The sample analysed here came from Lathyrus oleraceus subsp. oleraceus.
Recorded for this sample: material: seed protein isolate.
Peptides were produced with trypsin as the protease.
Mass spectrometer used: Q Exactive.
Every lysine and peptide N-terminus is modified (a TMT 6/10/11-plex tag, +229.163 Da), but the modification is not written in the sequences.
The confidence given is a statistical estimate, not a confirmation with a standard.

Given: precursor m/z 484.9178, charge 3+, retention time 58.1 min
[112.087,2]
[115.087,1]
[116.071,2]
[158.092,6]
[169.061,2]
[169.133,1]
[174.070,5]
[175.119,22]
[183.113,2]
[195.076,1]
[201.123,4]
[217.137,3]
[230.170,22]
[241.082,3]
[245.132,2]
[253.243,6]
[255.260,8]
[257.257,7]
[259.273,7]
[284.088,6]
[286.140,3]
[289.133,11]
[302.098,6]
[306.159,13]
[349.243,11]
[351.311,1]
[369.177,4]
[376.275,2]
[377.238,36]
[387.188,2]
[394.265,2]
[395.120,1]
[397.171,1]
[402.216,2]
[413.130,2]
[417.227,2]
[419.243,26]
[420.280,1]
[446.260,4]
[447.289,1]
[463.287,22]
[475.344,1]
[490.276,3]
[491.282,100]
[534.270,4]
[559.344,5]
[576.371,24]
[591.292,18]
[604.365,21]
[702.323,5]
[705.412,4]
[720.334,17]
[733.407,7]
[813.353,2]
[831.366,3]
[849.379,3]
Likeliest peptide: FNLEEGDIMR 99%
Modified residues: only the fixed ones | Chemical formula: C60[13C]4H102N15[15N]O20S | Backbone bonds with an ion: 9 of 9 | From protein: p54 protein (p54, O49927) | Protein's organism: Pisum sativum | Residues whose order the peaks leave open: none
Fragment matches:
112.087,imm R-NH3
158.092,y1-NH3
175.119,y1
217.137,IM-CO internal
230.170,whole tag
245.132,IM internal
284.088,EGD-H2O internal
286.140,GDI internal
289.133,y2-NH3
302.098,EGD internal
306.159,y2
349.243,a1
377.238,b1
402.216,y3-NH3
419.243,y3
463.287,a2
491.282,b2
534.270,y4
576.371,a3
591.292,y5
604.365,b3
702.323,y6-H2O
705.412,a4
720.334,y6
733.407,b4
831.366,y7-H2O
849.379,y7